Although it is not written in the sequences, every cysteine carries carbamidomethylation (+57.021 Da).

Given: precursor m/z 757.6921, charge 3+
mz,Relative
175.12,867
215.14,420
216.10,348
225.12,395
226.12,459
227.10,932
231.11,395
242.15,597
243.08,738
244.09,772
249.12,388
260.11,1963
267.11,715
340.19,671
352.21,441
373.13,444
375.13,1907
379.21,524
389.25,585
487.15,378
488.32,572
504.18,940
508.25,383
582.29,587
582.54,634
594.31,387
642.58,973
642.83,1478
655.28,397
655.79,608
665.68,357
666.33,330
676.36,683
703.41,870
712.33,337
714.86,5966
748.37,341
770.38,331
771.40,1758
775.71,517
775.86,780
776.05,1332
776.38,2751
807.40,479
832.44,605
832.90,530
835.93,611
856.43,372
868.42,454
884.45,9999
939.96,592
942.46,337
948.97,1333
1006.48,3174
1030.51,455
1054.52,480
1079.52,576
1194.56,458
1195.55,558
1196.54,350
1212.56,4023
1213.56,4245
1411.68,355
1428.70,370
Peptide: MQDEPELPGSPEATETRVER 0.90
Mods: none
Error: +2.6 ppm
Share of listed intensity explained: 52%
Bond coverage: 9 of 19
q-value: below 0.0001
From protein: Junctional sarcoplasmic reticulum protein 1 (Jsrp1, Q3MI48)
Residues: 201-220
Organism: Mus musculus
What each peak is: 175.12 y_1, 594.31 y_10(2+), 666.33 y_12(2+), 1428.70 y_13, 714.86 y_13(2+), 771.40 y_14(2+), 835.93 y_15(2+), 884.45 y_16(2+), 948.97 y_17(2+), 1006.48 y_18(2+), 260.11 b_2, 375.13 b_3, 504.18 b_4, 1411.68 y_13-17, 939.96 y_17-18(2+), 243.08 b_2-17, 487.15 b_4-17, 216.10 int(QD-28), 227.10 int(EP), 244.09 int(QD), 340.19 int(PEL), 373.13 int(QDE)

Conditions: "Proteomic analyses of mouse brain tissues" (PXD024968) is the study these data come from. The analysed material came from Mus musculus. Proteins were cut into peptides with trypsin. Spectra were recorded on Q Exactive HF using HCD fragmentation.